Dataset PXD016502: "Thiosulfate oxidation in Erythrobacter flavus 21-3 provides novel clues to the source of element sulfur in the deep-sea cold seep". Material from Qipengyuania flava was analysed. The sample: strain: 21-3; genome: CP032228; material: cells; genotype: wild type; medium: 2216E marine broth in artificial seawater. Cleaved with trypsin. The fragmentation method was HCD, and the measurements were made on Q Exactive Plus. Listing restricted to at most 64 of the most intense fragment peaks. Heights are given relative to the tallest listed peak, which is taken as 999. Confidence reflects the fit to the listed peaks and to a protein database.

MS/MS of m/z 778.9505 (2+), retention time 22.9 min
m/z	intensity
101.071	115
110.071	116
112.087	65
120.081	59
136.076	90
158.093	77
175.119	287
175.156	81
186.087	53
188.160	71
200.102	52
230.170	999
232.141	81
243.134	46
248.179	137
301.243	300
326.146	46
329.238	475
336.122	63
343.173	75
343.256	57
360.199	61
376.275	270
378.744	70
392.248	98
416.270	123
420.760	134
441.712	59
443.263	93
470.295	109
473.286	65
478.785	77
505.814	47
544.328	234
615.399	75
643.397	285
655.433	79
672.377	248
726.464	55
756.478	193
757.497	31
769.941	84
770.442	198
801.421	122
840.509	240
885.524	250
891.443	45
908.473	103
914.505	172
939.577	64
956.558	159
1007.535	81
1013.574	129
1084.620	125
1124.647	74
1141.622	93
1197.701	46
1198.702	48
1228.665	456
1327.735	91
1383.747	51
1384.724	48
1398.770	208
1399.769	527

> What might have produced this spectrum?
[TMT6plex]-VSQVLEAQLQGR
Assignment confidence: confident

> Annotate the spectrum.
101.07	Q immonium
112.09	R-NH3 immonium
158.09	y1-NH3
175.12	y1
186.09	internal-QG
200.10	internal-AQ
230.17	tag ion
232.14	y2
243.13	internal-LE
301.24	a1
329.24	b1
343.17	y3-NH3
360.20	y3
416.27	b2
473.29	y4
544.33	b3
615.40	a4
643.40	b4
672.38	y6
756.48	b5
769.94	parent-H2O^2
770.44	parent-NH3^2
801.42	y7
885.52	b6
914.51	y8
956.56	b7
1013.57	y9
1084.62	b8
1141.62	y10
1197.70	b9
1198.70	b9 iso1
1228.67	y11